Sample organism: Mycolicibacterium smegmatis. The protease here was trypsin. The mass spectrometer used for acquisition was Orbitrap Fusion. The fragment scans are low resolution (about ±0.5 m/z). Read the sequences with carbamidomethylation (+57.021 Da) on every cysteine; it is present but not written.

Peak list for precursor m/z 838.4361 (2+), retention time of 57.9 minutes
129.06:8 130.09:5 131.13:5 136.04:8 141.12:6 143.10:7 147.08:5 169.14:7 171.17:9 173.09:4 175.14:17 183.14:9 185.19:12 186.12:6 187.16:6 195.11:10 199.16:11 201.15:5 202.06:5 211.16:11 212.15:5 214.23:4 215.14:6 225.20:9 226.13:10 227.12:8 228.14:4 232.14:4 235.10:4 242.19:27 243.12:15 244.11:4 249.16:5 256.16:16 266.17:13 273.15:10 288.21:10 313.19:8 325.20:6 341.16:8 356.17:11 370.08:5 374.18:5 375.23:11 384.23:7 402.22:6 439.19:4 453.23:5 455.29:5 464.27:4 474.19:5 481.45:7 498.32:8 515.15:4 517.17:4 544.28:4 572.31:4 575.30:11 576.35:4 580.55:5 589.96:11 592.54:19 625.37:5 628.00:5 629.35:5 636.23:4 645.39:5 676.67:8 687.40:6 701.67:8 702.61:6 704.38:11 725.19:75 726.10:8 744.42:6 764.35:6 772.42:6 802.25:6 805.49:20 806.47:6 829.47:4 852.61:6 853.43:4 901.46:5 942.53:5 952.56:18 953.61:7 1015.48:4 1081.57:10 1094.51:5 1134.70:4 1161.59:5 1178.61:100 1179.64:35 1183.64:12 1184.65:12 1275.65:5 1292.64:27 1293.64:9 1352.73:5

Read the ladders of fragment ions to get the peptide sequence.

The precursor ion at m/z 838.4361 carries charge 2+, so its neutral mass is 1674.858 Da.

We read the y series from the C-terminus, starting from water plus a proton (19.018):
y1 175.14: +156.12 = R
y3 375.23: +200.09 = a gap that may be A + E, or L/I + S, or T + V (this step gives no order)
y4 474.19: +98.96 = V
y5 575.30: +101.11 = T
y6 704.38: +129.08 = E
y7 805.49: +101.11 = T
y8 952.56: +147.07 = F
y9 1081.57: +129.01 = E
y10 1178.61: +97.04 = P
y11 1292.64: +114.03 = N
MH+ exceeds the last y ion by 383.22, corresponding to an unread stretch

The b series goes from the N-terminus, and its starting value is a proton (1.007):
b2 143.10: +142.09 = tentatively A + A
b3 256.16: +113.06 = L/I
b4 384.23: +128.07 = K/Q
b5 498.32: +114.09 = N

Sequence with mass gaps: {142.09}L(K/Q)NPEFTETV{200.09}R. Any L could be I.

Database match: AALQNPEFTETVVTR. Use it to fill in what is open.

Gap 142.09 -> AA (142.074)
Gap 200.09 -> VT (200.116)
Total: 1674.858 Da calculated, 1674.858 Da from the precursor.

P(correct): 0.99
Assigned peaks:
y1: 175.14
y3: 375.23
y4: 474.19
y5: 575.30
y6: 704.38
y7: 805.49
y8: 952.56
y9: 1081.57
y10: 1178.61
y10^2+: 589.96
y11: 1292.64
b2: 143.10
b3: 256.16
b4: 384.23
b5: 498.32
y6-17: 687.40
y10-17: 1161.59
y11-17: 1275.65
b11-18: 1184.65
a4: 356.17
prec-18^2+: 829.47
y5 isotope: 576.35
y7 isotope: 806.47
y8 isotope: 953.61
y10 isotope: 1179.64
y11 isotope: 1293.64